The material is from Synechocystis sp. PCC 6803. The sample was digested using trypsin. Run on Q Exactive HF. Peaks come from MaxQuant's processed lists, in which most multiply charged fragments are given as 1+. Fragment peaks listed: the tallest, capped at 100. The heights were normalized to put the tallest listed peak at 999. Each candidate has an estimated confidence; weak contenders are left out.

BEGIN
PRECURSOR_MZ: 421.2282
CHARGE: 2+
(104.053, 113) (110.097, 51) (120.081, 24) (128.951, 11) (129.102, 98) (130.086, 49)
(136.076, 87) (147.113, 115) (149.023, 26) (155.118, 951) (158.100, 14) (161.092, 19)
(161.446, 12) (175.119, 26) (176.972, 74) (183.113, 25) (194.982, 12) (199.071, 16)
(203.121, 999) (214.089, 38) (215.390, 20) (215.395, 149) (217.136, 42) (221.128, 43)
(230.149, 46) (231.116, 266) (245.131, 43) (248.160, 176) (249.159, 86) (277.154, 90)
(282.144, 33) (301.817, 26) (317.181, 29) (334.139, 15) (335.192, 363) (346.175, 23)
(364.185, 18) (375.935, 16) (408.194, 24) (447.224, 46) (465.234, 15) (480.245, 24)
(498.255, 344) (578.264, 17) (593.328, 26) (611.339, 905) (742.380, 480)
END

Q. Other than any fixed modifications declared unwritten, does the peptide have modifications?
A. No, none to report.

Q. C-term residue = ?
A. Residue: lysine (K).

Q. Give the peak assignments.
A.
immonium M: 104.053
y1-H2O: 129.102
y1-NH3: 130.086
immonium Y: 136.076
y1: 147.113
a2: 203.121
int(ML-CO): 217.136
y2-H2O: 230.149
b2: 231.116
int(ML): 245.131
y2: 248.160
int(LY-CO): 249.159
int(LY): 277.154
y3-H2O: 317.181
y3: 335.192
int(LYS-H2O): 346.175
int(LYS): 364.185
int(MLY): 408.194
int(LYST): 465.234
y4-H2O: 480.245
y4: 498.255
y5-H2O: 593.328
y5: 611.339
y6: 742.380

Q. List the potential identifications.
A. VMLYSTK
Reliability: near certain, 99%

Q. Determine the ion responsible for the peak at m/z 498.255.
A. m/z: 498.255 | Ion: y4 | Description: the last 4 residues (YSTK), charge 1+